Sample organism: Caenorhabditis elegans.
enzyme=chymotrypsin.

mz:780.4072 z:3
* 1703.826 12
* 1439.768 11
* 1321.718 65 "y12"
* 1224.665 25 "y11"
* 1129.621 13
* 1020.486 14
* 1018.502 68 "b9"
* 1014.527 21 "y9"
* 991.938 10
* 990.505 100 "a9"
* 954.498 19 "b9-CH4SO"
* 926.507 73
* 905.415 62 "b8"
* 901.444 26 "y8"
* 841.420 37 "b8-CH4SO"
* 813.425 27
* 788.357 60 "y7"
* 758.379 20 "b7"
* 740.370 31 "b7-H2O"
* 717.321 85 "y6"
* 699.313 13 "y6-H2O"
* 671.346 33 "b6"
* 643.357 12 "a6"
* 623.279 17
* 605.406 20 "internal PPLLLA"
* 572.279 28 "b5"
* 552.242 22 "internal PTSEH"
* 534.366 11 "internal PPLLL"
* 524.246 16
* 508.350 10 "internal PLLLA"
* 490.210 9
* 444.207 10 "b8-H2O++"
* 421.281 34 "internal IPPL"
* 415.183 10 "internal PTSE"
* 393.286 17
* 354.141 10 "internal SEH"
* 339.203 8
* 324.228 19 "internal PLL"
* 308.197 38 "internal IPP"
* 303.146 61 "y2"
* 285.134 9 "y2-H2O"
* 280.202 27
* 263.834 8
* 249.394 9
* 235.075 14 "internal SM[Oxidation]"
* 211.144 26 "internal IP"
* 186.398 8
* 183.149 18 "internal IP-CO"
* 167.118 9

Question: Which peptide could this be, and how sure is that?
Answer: SRQEAVSM[Oxidation]IPPLLLAPTSEHF
Confidence in the match: high

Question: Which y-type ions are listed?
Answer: y2, y6, y7, y8, y9, y11 and y12.

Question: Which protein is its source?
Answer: tRNA (cytosine(34)-C(5))-methyltransferase (nsun-2, Q9BL15), residues 152 to 172.

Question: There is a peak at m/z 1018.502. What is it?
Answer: Peak m/z 1018.502 -> b9: the first 9 residues (SRQEAVSMI), charge 1+.

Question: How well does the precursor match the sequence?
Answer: Referenced to the computed m/z of 780.4070, the error is +0.3 ppm.